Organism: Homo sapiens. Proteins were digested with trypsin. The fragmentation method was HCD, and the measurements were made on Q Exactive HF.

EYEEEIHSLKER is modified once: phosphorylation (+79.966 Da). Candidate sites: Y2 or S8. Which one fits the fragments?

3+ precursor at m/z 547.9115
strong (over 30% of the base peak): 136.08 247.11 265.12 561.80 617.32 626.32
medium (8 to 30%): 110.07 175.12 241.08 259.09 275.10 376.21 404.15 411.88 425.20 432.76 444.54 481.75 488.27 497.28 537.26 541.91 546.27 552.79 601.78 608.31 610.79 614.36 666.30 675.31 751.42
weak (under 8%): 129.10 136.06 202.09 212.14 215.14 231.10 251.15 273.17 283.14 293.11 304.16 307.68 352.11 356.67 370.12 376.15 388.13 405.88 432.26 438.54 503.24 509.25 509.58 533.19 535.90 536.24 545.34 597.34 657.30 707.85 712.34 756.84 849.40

When tested against y6 2+ at 425.20, y9 2+ at 610.79 and y10 2+ at 675.31, the placement at S8 holds and the placement at Y2 does not. S8 is the site: EYEEEIHS[Phospho]LKER.

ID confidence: high
Fragment ions: 175.12 is y1, 304.16 is y2, 432.26 is y3, 545.34 is y4, 273.17 is y4 2+, 712.34 is y5, 356.67 is y5 2+, 849.40 is y6, 425.20 is y6 2+, 481.75 is y7 2+, 546.27 is y8 2+, 610.79 is y9 2+, 675.31 is y10 2+, 756.84 is y11 2+, 293.11 is b2, 614.36 is y5-H3PO4, 307.68 is y5-H3PO4 2+, 751.42 is y6-H3PO4, 376.21 is y6-H3PO4 2+, 432.76 is y7-H3PO4 2+, 497.28 is y8-H3PO4 2+, 537.26 is y8-H2O 2+, 561.80 is y9-H3PO4 2+, 601.78 is y9-H2O 2+, 626.32 is y10-H3PO4 2+, 666.30 is y10-H2O 2+, 707.85 is y11-H3PO4 2+, 275.10 is b2-H2O, 404.15 is b3-H2O, 533.19 is b4-H2O, 265.12 is a2, 541.91 is precursor-H2O 3+, 231.10 is int(EE-CO), 241.08 is int(EE-H2O), 251.15 is int(IH), 259.09 is int(EE), 370.12 is int(EEE-H2O), 388.13 is int(EEE), 110.07 is imm. H, 136.08 is imm. Y